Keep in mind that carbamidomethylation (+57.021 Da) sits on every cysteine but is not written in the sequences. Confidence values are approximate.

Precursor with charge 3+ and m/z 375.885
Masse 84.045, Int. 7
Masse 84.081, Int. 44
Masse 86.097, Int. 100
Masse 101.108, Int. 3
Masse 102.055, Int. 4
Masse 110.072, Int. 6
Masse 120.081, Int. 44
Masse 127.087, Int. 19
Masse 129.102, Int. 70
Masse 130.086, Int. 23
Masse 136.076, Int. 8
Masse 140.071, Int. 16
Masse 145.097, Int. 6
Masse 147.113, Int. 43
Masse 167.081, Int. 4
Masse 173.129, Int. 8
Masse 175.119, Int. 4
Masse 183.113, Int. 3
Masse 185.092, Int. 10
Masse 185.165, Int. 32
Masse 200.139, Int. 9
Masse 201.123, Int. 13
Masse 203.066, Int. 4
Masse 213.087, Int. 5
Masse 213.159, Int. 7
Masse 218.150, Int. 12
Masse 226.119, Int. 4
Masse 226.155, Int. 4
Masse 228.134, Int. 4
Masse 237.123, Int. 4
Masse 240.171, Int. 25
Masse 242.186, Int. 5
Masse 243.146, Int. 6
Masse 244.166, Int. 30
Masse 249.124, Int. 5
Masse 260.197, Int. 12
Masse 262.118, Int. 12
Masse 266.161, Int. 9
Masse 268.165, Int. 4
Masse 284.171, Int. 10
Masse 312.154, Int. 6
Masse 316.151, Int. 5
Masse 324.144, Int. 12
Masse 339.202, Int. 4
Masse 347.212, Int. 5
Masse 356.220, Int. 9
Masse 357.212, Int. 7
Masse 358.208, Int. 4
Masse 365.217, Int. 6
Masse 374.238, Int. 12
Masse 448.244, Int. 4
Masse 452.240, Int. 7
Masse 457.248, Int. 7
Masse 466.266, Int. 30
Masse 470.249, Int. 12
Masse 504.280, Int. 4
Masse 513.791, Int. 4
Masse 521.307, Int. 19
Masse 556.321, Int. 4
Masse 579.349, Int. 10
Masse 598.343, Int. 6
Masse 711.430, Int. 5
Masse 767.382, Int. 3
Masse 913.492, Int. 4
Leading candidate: VLSDLKWHK
Confidence: 0.99
Mods: none
Elemental formula: C53H84N14O13
Theoretical neutral mass: 1124.6342 Da
Source protein: Uncharacterized protein (DPMN_186528, A0A9D4DNF8)
Ion assignments:
84.081  imm(K-NH3)
86.097  imm(L/I)
101.108  imm(K)
110.072  imm(H)
129.102  y1-H2O
130.086  y1-NH3
147.113  y1
185.165  a2
213.159  b2
266.161  y2-H2O
284.171  y2
316.151  internal-LSD
356.220  y5++
357.212  internal-DLK
448.244  y7-H2O++
452.240  y3-H2O
457.248  y7++
470.249  y3
513.791  y8++
598.343  y4
711.430  y5
913.492  y7

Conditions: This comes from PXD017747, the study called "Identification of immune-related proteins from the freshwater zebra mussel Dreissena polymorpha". This sample is of Dreissena polymorpha origin. Enzyme used for proteolysis: trypsin. Analysis was carried out on Q Exactive HF.